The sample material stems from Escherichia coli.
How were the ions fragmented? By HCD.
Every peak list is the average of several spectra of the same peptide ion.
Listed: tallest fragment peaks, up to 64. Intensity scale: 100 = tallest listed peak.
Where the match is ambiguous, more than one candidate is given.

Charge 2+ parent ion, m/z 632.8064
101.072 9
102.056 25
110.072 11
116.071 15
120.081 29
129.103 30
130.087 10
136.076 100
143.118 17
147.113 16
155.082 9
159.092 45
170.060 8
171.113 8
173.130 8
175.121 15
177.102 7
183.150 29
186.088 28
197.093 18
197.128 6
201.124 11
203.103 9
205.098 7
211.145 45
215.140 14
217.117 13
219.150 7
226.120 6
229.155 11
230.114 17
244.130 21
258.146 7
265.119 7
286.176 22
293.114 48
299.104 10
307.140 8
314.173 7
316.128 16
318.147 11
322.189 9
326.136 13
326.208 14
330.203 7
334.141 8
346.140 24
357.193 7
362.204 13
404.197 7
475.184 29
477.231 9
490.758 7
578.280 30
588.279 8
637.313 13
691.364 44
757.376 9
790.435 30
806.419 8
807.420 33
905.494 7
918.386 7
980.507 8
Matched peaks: 136.076 -> imm. Y, 691.364 -> y(6), 790.435 -> y(7), 129.103 -> y(1)-H2O, 578.280 -> y(5), 475.184 -> b(4), 102.056 -> imm. E, 346.140 -> b(3), 147.113 -> y(1), 362.204 -> y(3), 318.147 -> a(3), 130.087 -> y(1)-NH3, 101.072 -> imm. Q, 155.082 -> a(2), 477.231 -> y(4), 258.146 -> y(2)-NH3
Peptide: E(pyro)AYEVLTDSQK
Confidence in the match: very high, 99%
Alternatives: none
Modified residues: cyclisation to pyroglutamate on E1; Formula: C55H85N13O21; Calculated mass: 1263.5983 Da; Protein: Chaperone protein DnaJ (dnaJ, P08622)